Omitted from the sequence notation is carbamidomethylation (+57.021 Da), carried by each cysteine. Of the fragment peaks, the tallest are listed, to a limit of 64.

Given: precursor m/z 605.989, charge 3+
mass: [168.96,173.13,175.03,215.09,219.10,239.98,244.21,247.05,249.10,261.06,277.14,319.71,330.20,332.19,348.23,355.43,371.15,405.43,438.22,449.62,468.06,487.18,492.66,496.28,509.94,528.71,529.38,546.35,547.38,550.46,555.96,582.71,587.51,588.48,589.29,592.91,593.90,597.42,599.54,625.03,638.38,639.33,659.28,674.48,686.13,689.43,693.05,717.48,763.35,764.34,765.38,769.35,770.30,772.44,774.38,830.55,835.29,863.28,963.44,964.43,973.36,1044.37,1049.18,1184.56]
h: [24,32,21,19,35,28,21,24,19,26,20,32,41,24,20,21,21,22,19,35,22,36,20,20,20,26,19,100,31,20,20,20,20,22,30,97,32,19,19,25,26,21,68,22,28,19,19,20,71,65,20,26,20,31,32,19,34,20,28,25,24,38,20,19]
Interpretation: LGVM[+15.9949]GDPTEGALITLANK
Conf.: 99%
Close rivals: -
Theoretical neutral mass: 1814.9448 Da
Share of listed intensity explained: 33%
Species: Filifactor alocis
Order not fixed by the main ion series: L1-V3, M4-D6, P7-G10, T14-L15
Identified fragments:
ion	m/z
y2	261.06
y6++	330.20
y3	332.19
b9-H2O++	449.62
b10++	487.18
y5	546.35
y5 isotope	547.38
b6	589.29
y6	659.28
b7 or b14++	686.13
b16-H2O++ or b8-H2O	769.35
y7	772.44
y15++	774.38
b17++	835.29
b10	973.36
b11	1044.37

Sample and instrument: The material is from Filifactor alocis. Experimental condition: material: cells; medium: fastidious anaerobe agar; time: 3 days; extract: tryptic digest (PreOmics iST). The digestion used trypsin. Instrument: Orbitrap Fusion; fragmentation: HCD. MS2 resolution: low (0.5 m/z tolerance).